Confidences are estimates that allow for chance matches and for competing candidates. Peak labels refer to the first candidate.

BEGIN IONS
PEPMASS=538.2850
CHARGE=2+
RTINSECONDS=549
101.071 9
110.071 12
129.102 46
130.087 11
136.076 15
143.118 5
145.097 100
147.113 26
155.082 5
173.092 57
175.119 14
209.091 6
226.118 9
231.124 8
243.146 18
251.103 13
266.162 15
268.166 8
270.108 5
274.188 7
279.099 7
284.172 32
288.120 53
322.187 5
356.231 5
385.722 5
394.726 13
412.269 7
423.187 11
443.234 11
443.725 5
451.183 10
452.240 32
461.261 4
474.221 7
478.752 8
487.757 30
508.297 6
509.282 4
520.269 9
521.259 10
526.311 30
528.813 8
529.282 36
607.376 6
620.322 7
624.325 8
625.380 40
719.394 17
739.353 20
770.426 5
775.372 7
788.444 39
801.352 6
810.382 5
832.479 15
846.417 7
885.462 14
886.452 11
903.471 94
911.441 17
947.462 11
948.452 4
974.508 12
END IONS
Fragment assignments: 145.097 is a2 | 903.471 is y7 | 173.092 is b2 | 288.120 is b3 | 129.102 is y1-H2O | 625.380 is y5 | 788.444 is y6 | 529.282 is precursor-H2O²⁺ | 284.172 is y2 | 452.240 is y7²⁺ | 487.757 is y8²⁺ | 526.311 is y4 | 147.113 is y1 | 243.146 is NK internal | 911.441 is b8-H2O | 266.162 is y2-H2O | 136.076 is imm. Y | 885.462 is y7-H2O | 251.103 is DY-CO internal | 394.726 is y6²⁺ | 974.508 is y8 | 110.071 is imm. H | 130.087 is y1-NH3 | 886.452 is y7-NH3 | 443.234 is y7-H2O²⁺ | 423.187 is a4 | 451.183 is b4 | 478.752 is y8-H2O²⁺ | 279.099 is DY internal | 412.269 is y3 | 508.297 is y4-H2O | 270.108 is b3-H2O | 443.725 is y7-NH3²⁺ | 155.082 is b2-H2O | 509.282 is y4-NH3
Rank 1: TADYVNKHK
Reliability: 99%
Modified residues: none | Molecular formula: C47H74N14O15 | Calculated mass: 1074.5458 Da | Bond coverage: 8 of 8 | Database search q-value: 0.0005 | Source protein: Tungsten containing formylmethanofuran dehydrogenase, subunit A (fwdA, Q6LXU8) | Protein positions: 292-300 | Species: Methanococcus maripaludis | Precursor neutral mass: 1074.555 Da | Order taken from the database: none

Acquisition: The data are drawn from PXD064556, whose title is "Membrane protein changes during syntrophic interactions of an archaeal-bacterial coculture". The study covers Nitratidesulfovibrio vulgaris str. Hildenborough and Methanococcus maripaludis S2. Sample details: treatment: monoculture; material: whole cells; medium: CCMA medium, anaerobic, 37 °C; time: stationary phase. The proteins had been digested by trypsin. Recorded with HCD fragmentation (instrument: Orbitrap Exploris 480).